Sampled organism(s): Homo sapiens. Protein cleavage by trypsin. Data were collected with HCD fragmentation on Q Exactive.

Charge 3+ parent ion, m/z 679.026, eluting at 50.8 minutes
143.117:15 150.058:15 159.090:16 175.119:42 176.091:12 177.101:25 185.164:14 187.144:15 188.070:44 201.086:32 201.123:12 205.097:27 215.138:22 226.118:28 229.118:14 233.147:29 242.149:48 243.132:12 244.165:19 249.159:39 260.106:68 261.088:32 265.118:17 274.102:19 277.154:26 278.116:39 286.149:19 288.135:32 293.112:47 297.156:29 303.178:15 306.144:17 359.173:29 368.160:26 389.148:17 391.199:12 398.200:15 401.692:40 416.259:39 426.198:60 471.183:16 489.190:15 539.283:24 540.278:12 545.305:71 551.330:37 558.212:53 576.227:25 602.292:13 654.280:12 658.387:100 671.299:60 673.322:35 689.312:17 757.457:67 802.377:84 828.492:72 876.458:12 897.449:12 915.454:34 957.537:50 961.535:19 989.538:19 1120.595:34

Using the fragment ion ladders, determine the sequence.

Precursor record: m/z 679.026 | charge 3+ | neutral mass 2034.056 Da.

y ions: C-terminus first, starting mass water plus a proton (19.018):
y1 175.119: +156.101 = R
y2 303.178: +128.059 = Q
y3 416.259: +113.081 = L/I
y4 545.305: +129.046 = E
y5 658.387: +113.082 = L/I
y6 757.457: +99.070 = V
y7 828.492: +71.035 = A
y8 957.537: +129.045 = E
y9 1120.595: +163.058 = Y
From the last y ion to the intact peptide (MH+): 914.47 = a gap of unknown composition

b ladder, read from the N-terminal end, beginning with a proton (1.007):
b1 205.097: +204.090 = F with the terminal +57.02
b2 306.144: +101.047 = T
b(n) 602.292: +296.148 = a gap of unknown composition
b(n) 673.322: +71.030 = A
b(n) 802.377: +129.055 = E
b(n) 915.454: +113.077 = L/I

Putting the steps together: [+57.0215]-FT<gap 296.148>AELYEAVLELQR. This is not a full sequence. Any L could be I.

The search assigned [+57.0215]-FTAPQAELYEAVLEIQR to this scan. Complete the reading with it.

- APQ: calculated 296.148, observed 296.148
Calculated mass 2034.042 Da; observed 2034.056 Da.

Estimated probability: 85%
Assigned peaks: 175.119 [y1], 177.101 [a1], 201.086 [AE internal], 205.097 [b1], 215.138 [EL-CO internal], 226.118 [PQ internal], 242.149 [IQ internal], 243.132 [EL internal], 249.159 [LY-CO internal], 265.118 [YE-CO internal], 277.154 [LY internal], 286.149 [y2-NH3], 288.135 [b2-H2O], 293.112 [YE internal], 297.156 [APQ internal], 303.178 [y2], 306.144 [b2], 359.173 [b3-H2O], 398.200 [TAPQ internal], 416.259 [y3], 426.198 [PQAE internal], 539.283 [PQAEL internal], 545.305 [y4], 602.292 [b5], 658.387 [y5], 673.322 [b6], 757.457 [y6], 802.377 [b7], 828.492 [y7], 897.449 [b8-H2O], 915.454 [b8], 957.537 [y8], 1120.595 [y9]